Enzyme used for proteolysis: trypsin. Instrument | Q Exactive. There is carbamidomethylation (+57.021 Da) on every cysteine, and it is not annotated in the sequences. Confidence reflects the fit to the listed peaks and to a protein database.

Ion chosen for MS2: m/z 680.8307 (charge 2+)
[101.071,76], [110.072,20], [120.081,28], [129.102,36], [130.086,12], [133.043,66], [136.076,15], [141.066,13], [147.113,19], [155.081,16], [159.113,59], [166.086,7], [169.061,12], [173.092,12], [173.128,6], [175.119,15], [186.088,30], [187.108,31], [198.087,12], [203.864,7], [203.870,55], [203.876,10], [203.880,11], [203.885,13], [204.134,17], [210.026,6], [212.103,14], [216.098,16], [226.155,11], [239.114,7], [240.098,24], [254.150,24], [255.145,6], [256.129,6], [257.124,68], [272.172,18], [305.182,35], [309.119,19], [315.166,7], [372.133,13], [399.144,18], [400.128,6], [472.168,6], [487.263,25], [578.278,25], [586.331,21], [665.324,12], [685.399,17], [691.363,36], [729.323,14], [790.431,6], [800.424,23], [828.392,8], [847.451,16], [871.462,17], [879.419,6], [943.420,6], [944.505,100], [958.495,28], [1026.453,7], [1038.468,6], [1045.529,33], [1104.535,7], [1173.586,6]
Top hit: QGACPGVLTGDTGK
Estimated confidence: 99%
Modifications: only the fixed ones | Elemental formula: C55H93N17O21S | Theoretical neutral mass: 1359.6453 Da | Mass error: +1.2 ppm | Backbone bonds with an ion: 10 of 13 | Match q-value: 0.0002 | Order not fixed by the main ion series: Q1-G2, T9-D11
Marked peaks: 101.07 (a1) | 129.10 (y1-H2O) | 130.09 (y1-NH3) | 133.04 (imm. C(cam)) | 147.11 (y1) | 155.08 (PG internal) | 169.06 (b2-NH3) | 186.09 (b2) | 187.11 (y2-NH3) | 204.13 (y2) | 239.11 (b3-H2O) | 240.10 (b3-NH3) | 254.15 (PGV internal) | 257.12 (b3) | 305.18 (y3) | 399.14 (b4-H2O) | 400.13 (b4-NH3) | 578.28 (y6) | 691.36 (y7) | 790.43 (y8) | 847.45 (y9) | 944.51 (y10) | 1038.47 (b11-H2O) | 1104.54 (y11)